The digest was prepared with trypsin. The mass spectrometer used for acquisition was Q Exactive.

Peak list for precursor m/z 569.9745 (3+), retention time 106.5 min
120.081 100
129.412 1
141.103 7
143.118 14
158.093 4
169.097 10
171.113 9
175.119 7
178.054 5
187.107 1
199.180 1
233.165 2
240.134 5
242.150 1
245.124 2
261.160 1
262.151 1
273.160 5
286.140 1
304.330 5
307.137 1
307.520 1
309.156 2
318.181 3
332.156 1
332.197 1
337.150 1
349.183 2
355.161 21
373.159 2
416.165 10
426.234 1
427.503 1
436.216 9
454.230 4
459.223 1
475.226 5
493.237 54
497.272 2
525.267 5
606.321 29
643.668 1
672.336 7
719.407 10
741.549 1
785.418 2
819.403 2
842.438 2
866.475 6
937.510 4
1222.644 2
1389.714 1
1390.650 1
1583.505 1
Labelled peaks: 175.119: y1, 262.151: y2, 349.183: y3, 436.216: y4, 493.237: y5, 606.321: y6, 719.407: y7, 866.475: y8, 937.510: y9, 1222.644: y12, 171.113: b2, 318.181: b3, 672.336: b7, 842.438: b9, 158.093: y1-NH3, 245.124: y2-NH3, 332.156: y3-NH3, 475.226: y5-H2O, 143.118: a2, 141.103: int(PA-CO), 169.097: int(PA), 233.165: int(LF-CO), 240.134: int(PAA), 261.160: int(LF), 286.140: int(ADV), 332.197: int(AFL), 355.161: int(PAAD), 454.230: int(PAADV), 525.267: int(PAADVA), 120.081: immonium F
Top candidate: GLFPAADVAFLLGSSSR
Probability: 0.99
Share of listed intensity explained: 86%; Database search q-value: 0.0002